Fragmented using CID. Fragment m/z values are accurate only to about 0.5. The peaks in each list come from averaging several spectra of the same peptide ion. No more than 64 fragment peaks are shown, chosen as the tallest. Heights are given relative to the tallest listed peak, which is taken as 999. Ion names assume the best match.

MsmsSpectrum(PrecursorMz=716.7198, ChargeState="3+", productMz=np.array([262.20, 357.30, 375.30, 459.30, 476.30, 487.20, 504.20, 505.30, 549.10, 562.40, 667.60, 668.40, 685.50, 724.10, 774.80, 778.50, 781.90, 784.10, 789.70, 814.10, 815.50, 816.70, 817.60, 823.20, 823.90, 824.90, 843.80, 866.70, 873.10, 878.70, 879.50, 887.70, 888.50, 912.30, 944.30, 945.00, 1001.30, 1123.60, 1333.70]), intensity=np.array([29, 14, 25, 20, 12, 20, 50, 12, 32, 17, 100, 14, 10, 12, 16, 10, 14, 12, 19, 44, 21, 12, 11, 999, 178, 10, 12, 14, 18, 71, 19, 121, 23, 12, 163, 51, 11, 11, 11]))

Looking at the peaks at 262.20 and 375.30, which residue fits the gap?
For a gap of 113.10, the match is leucine or isoleucine (L/I), with residue mass 113.08.

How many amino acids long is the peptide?
A total of 19 residues.

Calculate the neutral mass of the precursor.
Taking the proton mass 1.00728 off the m/z and then multiplying by 3 gives 2147.138 Da.

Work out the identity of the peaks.
1123.60 → y10
667.60 → y12²⁺ +PL
823.20 → y15²⁺ +PTL
549.10 → y15³⁺
887.70 → y16²⁺ +E
944.30 → y17²⁺ +L
262.20 → b2 +FN
375.30 → b3 +L
815.50 → b7
814.10 → y15-H2O²⁺
878.70 → y16-H2O²⁺
487.20 → b4-NH3

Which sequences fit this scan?
FNLEPTLPLPHQVITDGTR
Certainty: 99%